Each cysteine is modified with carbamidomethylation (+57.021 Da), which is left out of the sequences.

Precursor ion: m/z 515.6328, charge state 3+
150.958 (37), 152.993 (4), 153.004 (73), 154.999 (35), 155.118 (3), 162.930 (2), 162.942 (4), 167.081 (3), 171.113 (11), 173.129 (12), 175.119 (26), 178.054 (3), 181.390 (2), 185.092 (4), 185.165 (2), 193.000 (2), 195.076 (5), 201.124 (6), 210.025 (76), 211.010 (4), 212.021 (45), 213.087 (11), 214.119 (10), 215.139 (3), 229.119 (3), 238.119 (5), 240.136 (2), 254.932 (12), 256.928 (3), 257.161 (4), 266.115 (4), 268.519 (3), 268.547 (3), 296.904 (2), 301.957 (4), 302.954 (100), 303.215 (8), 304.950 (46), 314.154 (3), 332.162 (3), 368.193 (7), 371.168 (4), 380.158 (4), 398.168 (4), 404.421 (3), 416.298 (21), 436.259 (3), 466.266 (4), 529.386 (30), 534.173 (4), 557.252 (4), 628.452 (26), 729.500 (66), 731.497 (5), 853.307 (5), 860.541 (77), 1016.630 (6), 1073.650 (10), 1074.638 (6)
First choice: GIETAGGVMTVLIKR
Confidence in the match: 80%
Lower-ranked matches: GLETAGGVMTVLIKR (20%)
Leucine and isoleucine cannot be told apart here.
Precursor neutral mass: 1543.877 Da
Peak annotations (best match):
150.958 37 ?
152.993 4 ?
153.004 73 ?
154.999 35 ?
155.118 3 ?
162.930 2 ?
162.942 4 ?
167.081 3 ?
171.113 11 b2
173.129 12 ?
175.119 26 y1
178.054 3 ?
181.390 2 ?
185.092 4 ?
185.165 2 ?
193.000 2 ?
195.076 5 ?
201.124 6 ?
210.025 76 ?
211.010 4 ?
212.021 45 ?
213.087 11 ?
214.119 10 int GGV
215.139 3 ?
229.119 3 ?
238.119 5 ?
240.136 2 ?
254.932 12 ?
256.928 3 ?
257.161 4 ?
266.115 4 ?
268.519 3 ?
268.547 3 ?
296.904 2 ?
301.957 4 ?
302.954 100 ?
303.215 8 y2
304.950 46 ?
314.154 3 int VMT-H2O
332.162 3 int VMT
368.193 7 ?
371.168 4 ?
380.158 4 ?
398.168 4 ?
404.421 3 ?
416.298 21 y3
436.259 3 ?
466.266 4 ?
529.386 30 y4
534.173 4 ?
557.252 4 ?
628.452 26 y5
729.500 66 y6
731.497 5 ?
853.307 5 ?
860.541 77 y7
1016.630 6 y9
1073.650 10 y10
1074.638 6 ?

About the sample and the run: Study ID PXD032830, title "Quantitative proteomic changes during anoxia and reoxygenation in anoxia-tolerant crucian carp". The study asks how the proteome of the anoxia-tolerant crucian carp responds to anoxia and reoxygenation. Brain, heart and liver from fish kept in normoxia, five days of anoxia, or five days of anoxia plus one day of reoxygenation (six fish per group) were analysed by label-free proteomics. Conditions of this sample: organism: Carassius carassius. Digest: trypsin. What were the spectra measured on? Q Exactive.